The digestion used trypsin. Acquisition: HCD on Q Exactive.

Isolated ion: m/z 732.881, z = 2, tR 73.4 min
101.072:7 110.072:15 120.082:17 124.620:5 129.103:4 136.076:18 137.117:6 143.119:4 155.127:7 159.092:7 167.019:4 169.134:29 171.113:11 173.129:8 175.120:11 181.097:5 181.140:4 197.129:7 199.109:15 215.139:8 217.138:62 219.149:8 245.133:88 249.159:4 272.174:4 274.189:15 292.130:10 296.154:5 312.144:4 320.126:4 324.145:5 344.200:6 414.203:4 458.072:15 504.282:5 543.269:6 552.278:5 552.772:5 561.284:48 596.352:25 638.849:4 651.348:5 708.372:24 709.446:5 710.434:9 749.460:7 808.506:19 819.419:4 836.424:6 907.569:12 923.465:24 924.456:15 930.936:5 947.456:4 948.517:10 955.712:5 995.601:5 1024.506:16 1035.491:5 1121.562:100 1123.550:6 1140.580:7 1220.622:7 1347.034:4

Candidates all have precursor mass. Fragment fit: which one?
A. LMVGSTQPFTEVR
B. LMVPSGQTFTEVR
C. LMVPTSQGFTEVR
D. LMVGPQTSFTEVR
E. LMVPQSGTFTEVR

C, peptide LMVPTSQGFTEVR. Count the b and y ions that match: 9 for A, 10 for B, 13 for C, 9 for D and 10 for E.

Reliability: 0.99
Peaks accounted for: y10 at 1121.562; b2 at 245.133; a2 at 217.138; y10++ at 561.284; int. VP-CO at 169.134; y6 at 708.372; y8 at 923.465; imm F at 120.082; y9 at 1024.506; int. PT at 199.109; y2 at 274.189; y1 at 175.120; int. PT-CO at 171.113; int. VP at 197.129; y11 at 1220.622; imm Q at 101.072; y7 at 836.424; b3 at 344.200; int. PT-H2O at 181.097; y4 at 504.282; y10-NH3++ at 552.772; y10-H2O++ at 552.278; y5 at 651.348